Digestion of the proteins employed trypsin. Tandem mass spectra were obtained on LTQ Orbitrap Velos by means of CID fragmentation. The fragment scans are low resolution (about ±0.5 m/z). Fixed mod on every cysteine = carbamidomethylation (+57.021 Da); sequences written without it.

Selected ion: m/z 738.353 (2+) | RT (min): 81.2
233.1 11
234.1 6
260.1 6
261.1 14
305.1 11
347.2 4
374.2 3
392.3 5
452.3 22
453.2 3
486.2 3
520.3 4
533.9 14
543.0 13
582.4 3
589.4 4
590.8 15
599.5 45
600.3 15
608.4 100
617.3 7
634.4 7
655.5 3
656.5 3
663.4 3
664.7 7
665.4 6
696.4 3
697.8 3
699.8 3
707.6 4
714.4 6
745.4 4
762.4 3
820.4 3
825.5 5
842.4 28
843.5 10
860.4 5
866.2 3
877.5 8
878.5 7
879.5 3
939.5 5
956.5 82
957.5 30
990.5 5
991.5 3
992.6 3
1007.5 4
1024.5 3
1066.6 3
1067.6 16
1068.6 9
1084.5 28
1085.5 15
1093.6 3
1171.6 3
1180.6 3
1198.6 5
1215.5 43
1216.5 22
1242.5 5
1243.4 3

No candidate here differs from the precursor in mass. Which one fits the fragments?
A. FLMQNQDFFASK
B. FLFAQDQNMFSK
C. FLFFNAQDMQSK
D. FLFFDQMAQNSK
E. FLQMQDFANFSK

A
The b and y ions that match come to 21 for A, 7 for B, 7 for C, 7 for D and 8 for E.

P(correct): 99%
Ion assignments:
233.1,a2+
261.1,b2+
305.1,y3+
374.2,b3-H2O+
392.3,b3+
452.3,y4+
453.2,y4+ isotope
520.3,b4+
533.9,y9-H2O++
543.0,y9++
582.4,y5-NH3+
599.5,y5+ or y10-H2O++
608.4,y10++
617.3,b5-NH3+
634.4,b5+
696.4,y6-H2O+
714.4,y6+
745.4,b6-NH3+
762.4,b6+
825.5,y7-NH3+
842.4,y7+
843.5,y7+ isotope
860.4,b7-NH3+
877.5,b7+
939.5,y8-NH3+
956.5,y8+
957.5,y8+ isotope
1007.5,b8-NH3+
1024.5,b8+
1066.6,y9-H2O+
1067.6,y9-NH3+
1068.6,y9-NH3+ isotope
1084.5,y9+
1085.5,y9+ isotope
1171.6,b9+
1198.6,y10-NH3+
1215.5,y10+
1216.5,y10+ isotope
1242.5,b10+
1243.4,b10+ isotope